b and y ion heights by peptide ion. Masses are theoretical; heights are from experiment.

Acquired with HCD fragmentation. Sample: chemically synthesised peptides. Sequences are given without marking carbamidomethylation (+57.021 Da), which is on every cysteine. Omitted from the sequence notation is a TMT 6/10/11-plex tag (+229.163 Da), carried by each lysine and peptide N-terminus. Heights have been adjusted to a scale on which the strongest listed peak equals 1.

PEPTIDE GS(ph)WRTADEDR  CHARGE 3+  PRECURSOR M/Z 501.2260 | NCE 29
[175.119,0.480](y1) [290.146,0.400](y2) [398.689,0.260](b4(2+)) [419.188,0.270](y3) [431.704,0.110](y7(2+)) [449.213,0.030](b5(2+)) [454.190,0.150](b2) [524.744,1.000](y8(2+)) [534.215,0.080](y4) [542.245,0.130](b7(2+))
[605.253,0.100](y5) [606.766,0.190](b8(2+)) [664.279,0.190](b9(2+)) [706.300,0.260](y6)

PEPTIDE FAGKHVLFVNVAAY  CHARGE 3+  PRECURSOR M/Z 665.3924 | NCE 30
[182.081,0.300](y1) [253.118,0.220](y2) [324.155,0.040](y3) [431.781,0.020](b4(2+)) [500.311,0.140](b5(2+)) [549.845,0.240](b6(2+)) [606.387,0.380](b7(2+)) [679.921,0.380](b8(2+)) [729.455,0.380](b9(2+)) [786.477,1.000](b10(2+))
[836.011,0.340](b11(2+)) [871.530,0.320](b12(2+)) [907.048,0.080](b13(2+))

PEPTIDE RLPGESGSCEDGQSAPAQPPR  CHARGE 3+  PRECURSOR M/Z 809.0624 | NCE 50
[175.119,1.000](y1) [193.639,0.186](b1(2+)) [250.181,0.017](b2(2+)) [272.172,0.373](y2) [333.190,0.034](y6(2+)) [386.271,0.831](b1) [391.740,0.237](b5(2+)) [435.256,0.102](b6(2+)) [463.766,0.136](b7(2+)) [497.283,0.169](y4)
[499.355,0.153](b2) [507.283,0.119](b8(2+)) [568.320,0.288](y5) [587.298,0.102](b9(2+)) [651.819,0.051](b10(2+)) [653.430,0.085](b4) [665.373,0.661](y6) [709.333,0.186](b11(2+)) [736.410,0.186](y7) [737.843,0.034](b12(2+))
[782.472,0.186](b5) [801.873,0.017](b13(2+)) [823.442,0.305](y8) [869.504,0.051](b6) [926.526,0.102](b7) [951.501,0.034](y9) [1008.522,0.153](y10) [1013.558,0.085](b8) [1123.549,0.034](y11) [1302.631,0.034](b10)
[1417.658,0.068](b11) [1474.679,0.017](b12)

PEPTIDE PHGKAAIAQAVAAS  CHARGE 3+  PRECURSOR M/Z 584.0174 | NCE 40
[106.050,0.070](y1) [177.087,0.120](y2) [232.645,0.010](b2(2+)) [248.124,0.010](y3) [439.784,0.050](b4(2+)) [464.282,0.050](b2) [475.303,0.100](b5(2+)) [510.821,0.490](b6(2+)) [567.363,0.450](b7(2+)) [602.882,0.710](b8(2+))
[666.911,1.000](b9(2+)) [702.430,0.550](b10(2+)) [751.964,0.050](b11(2+))

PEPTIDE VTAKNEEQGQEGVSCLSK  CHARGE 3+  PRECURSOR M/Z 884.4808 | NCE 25
[329.239,0.167](b1) [376.276,0.167](y1) [463.308,0.333](y2) [551.337,0.250](b6(2+)) [576.392,0.167](y3) [615.858,0.333](b7(2+)) [679.888,0.333](b8(2+)) [708.398,0.167](b9(2+)) [736.422,0.250](y4) [772.428,0.417](b10(2+))
[823.455,0.917](y5) [836.949,0.917](b11(2+)) [865.460,0.417](b12(2+)) [914.994,1.000](b13(2+)) [922.523,0.083](y6) [958.510,0.250](b14(2+)) [979.544,0.500](y7) [1038.525,0.167](b15(2+)) [1095.067,0.250](b16(2+)) [1108.587,0.167](y8)

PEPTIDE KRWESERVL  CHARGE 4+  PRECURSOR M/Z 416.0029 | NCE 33
[132.102,0.333](y1) [231.170,0.070](y2) [248.515,0.316](b2(3+)) [294.218,0.123](b1(2+)) [353.555,0.438](b4(3+)) [372.268,0.211](b2(2+)) [382.566,0.123](b5(3+)) [387.271,0.281](y3) [425.580,0.509](b6(3+)) [477.614,0.105](b7(3+))
[516.314,0.368](y4) [537.788,0.070](y8(2+)) [573.345,0.053](b5(2+)) [603.346,1.000](y5) [637.867,0.175](b6(2+)) [732.389,0.193](y6) [918.468,0.140](y7)

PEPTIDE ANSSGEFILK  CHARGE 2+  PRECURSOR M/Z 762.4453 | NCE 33
[301.207,0.330](b1) [376.276,1.000](y1) [415.250,0.210](b2) [489.360,0.620](y2) [502.282,0.170](b3) [589.314,0.090](b4) [602.444,0.200](y3) [646.336,0.080](b5) [749.512,0.240](y4) [775.378,0.380](b6)
[878.555,0.050](y5) [922.447,0.360](b7) [935.576,0.120](y6) [1022.608,0.150](y7) [1035.531,0.400](b8) [1109.640,0.140](y8) [1148.615,0.260](b9) [1223.683,0.200](y9)

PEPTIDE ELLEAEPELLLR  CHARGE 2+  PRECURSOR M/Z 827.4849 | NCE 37
[175.119,0.540](y1) [288.203,0.060](y2) [359.213,0.750](b1) [401.287,0.060](y3) [472.297,0.530](b2) [514.371,0.360](y4) [585.381,0.400](b3) [643.414,0.010](y5) [714.424,0.540](b4) [740.466,0.880](y6)
[785.461,0.380](b5) [869.509,0.110](y7) [914.503,1.000](b6) [940.546,0.410](y8) [1011.556,0.030](b7) [1069.589,0.340](y9) [1140.599,0.350](b8) [1182.673,0.330](y10) [1253.683,0.130](b9) [1295.757,0.360](y11)
[1366.767,0.070](b10) [1479.851,0.080](b11)

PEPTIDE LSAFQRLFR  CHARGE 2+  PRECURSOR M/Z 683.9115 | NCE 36
[175.119,1.000](y1) [322.187,0.111](y2) [343.254,0.694](b1) [430.286,0.222](b2) [435.271,0.222](y3) [466.779,0.333](b6(2+)) [501.323,0.361](b3) [512.788,0.028](y8(2+)) [523.321,0.111](b7(2+)) [591.373,0.056](y4)
[596.856,0.278](b8(2+)) [648.392,0.361](b4) [719.431,0.083](y5) [776.450,0.222](b5) [866.500,0.083](y6) [932.552,0.139](b6) [937.537,0.083](y7) [1024.569,0.306](y8) [1045.636,0.056](b7)

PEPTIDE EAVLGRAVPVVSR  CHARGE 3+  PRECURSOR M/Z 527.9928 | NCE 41
[175.119,0.440](y1) [262.151,0.050](y2) [279.174,0.090](y5(2+)) [359.213,0.130](b1) [361.219,0.110](y3) [428.266,0.290](b6(2+)) [430.250,0.330](b2) [442.277,0.020](y8(2+)) [460.288,0.130](y4) [463.785,0.150](b7(2+))
[470.788,0.030](y9(2+)) [513.319,0.520](b8(2+)) [527.330,0.050](y10(2+)) [529.318,0.680](b3) [557.341,1.000](y5) [561.845,0.260](b9(2+)) [576.864,0.050](y11(2+)) [611.379,0.470](b10(2+)) [612.383,0.270](y12(2+)) [642.402,0.310](b4)
[656.409,0.170](y6) [660.914,0.110](b11(2+)) [699.424,0.180](b5) [704.430,0.120](b12(2+)) [727.446,0.400](y7) [926.562,0.020](b7) [1025.630,0.030](b8) [1221.752,0.040](b10)

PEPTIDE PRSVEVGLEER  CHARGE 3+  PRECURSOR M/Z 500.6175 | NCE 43
[175.119,1.000](y1) [242.166,0.180](b2(2+)) [285.682,0.130](b3(2+)) [304.162,0.560](y2) [335.216,0.030](b4(2+)) [399.737,0.400](b5(2+)) [433.204,0.120](y3) [449.271,0.100](b6(2+)) [477.782,0.570](b7(2+)) [534.324,0.120](b8(2+))
[546.288,0.070](y4) [598.845,0.130](b9(2+)) [603.310,0.440](y5) [663.367,0.100](b10(2+)) [702.378,0.220](y6) [798.467,0.130](b5) [831.421,0.110](y7) [930.489,0.030](y8) [954.557,0.140](b7) [1017.521,0.090](y9)

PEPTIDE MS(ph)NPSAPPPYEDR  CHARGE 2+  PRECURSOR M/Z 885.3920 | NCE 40
[175.119,1.000](y1) [290.146,0.430](y2) [361.211,0.540](b1) [388.682,0.020](y6(2+)) [419.188,0.070](y3) [437.209,0.030](y7(2+)) [528.209,0.030](b2) [582.252,0.030](y4) [642.252,0.050](b3) [679.305,0.190](y5)
[776.357,0.260](y6) [826.337,0.030](b5) [873.410,0.730](y7) [897.374,0.040](b6) [944.447,0.160](y8) [1031.479,0.070](y9) [1128.532,0.370](y10) [1242.575,0.100](y11)